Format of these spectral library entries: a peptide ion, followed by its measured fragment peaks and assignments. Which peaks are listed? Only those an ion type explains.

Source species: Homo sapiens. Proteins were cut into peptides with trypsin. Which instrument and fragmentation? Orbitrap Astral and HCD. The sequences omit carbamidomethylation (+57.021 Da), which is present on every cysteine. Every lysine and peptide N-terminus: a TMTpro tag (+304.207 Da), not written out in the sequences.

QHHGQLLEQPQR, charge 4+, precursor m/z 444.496
- 657.332:0.18 "y5"
- 570.335:0.21 "b2"
- 534.289:0.16 "b11³⁺"
- 528.292:0.11 "y4"
- 511.263:0.10 "y4-NH3"
- 503.280:0.60 "b6²⁺"
- 446.737:1.00 "b5²⁺"
- 433.272:0.13 "b1"
- 400.229:0.64 "y3"
- 382.707:0.40 "b4²⁺"
- 354.198:0.35 "b3²⁺"
- 286.151:0.17 "y2-NH3"
- 200.618:0.18 "y3²⁺"
- 175.119:0.45 "y1"
- 110.071:0.88 "Imm-H"
Confidence: 99%

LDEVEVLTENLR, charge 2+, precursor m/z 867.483
- 1316.677:0.20 "y11"
- 1201.640:1.00 "y10"
- 1072.602:0.37 "y9"
- 973.533:0.30 "y8"
- 890.484:0.95 "b5"
- 844.487:0.76 "y7"
- 761.436:0.20 "b4"
- 533.324:0.58 "b2"
- 418.297:0.42 "b1"
- 402.245:0.52 "y3"
- 385.219:0.21 "y3-NH3"
- 364.698:0.20 "y6-NH3²⁺"
- 305.216:0.35 "tag ion"
- 288.204:0.18 "y2"
- 175.118:0.90 "y1"
- 112.086:0.32 "Imm-R-NH3"
Confidence: 99%

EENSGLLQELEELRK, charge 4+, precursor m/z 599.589
- 934.476:0.39 "b6"
- 906.480:0.08 "a6"
- 821.395:0.99 "b5"
- 816.490:0.12 "y11²⁺"
- 803.384:0.16 "b5-H2O"
- 787.980:0.20 "y10²⁺"
- 764.372:0.11 "b4"
- 731.935:0.34 "y9²⁺ isotope"
- 731.435:0.33 "y9²⁺"
- 677.340:0.25 "b3"
- 674.888:1.00 "y8²⁺"
- 666.375:0.42 "y8-NH3²⁺"
- 665.888:0.23 "y8-H2O²⁺"
- 610.860:0.47 "y7²⁺"
- 563.300:0.23 "b2"
- 546.341:0.24 "y6²⁺"
- 544.658:0.15 "y11³⁺"
- 487.958:0.10 "y9³⁺"
- 451.320:0.13 "y1"
- 434.256:0.25 "b1"
- 425.279:0.08 "y4²⁺"
- 360.755:0.13 "y3²⁺"
- 305.215:0.10 "tag ion"
- 258.107:0.07 "int(QE)"
- 145.060:0.08 "int(SG)"
Confidence: 99%

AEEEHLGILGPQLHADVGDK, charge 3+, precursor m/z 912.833
- 1353.728:0.27 "b10"
- 1296.725:0.42 "b9"
- 1045.553:0.51 "y7"
- 1013.522:0.33 "b6"
- 900.432:0.22 "b5"
- 846.466:0.19 "b13²⁺"
- 837.469:0.33 "y5"
- 763.381:0.24 "b4"
- 720.889:0.20 "y11²⁺"
- 634.344:0.55 "b3"
- 592.323:0.34 "b8²⁺"
- 535.774:1.00 "b7²⁺"
- 523.281:0.20 "y7²⁺"
- 505.294:0.56 "b2"
- 451.319:0.69 "y1"
- 450.722:0.95 "b5²⁺"
- 110.071:0.50 "Imm-H"
Confidence: 99%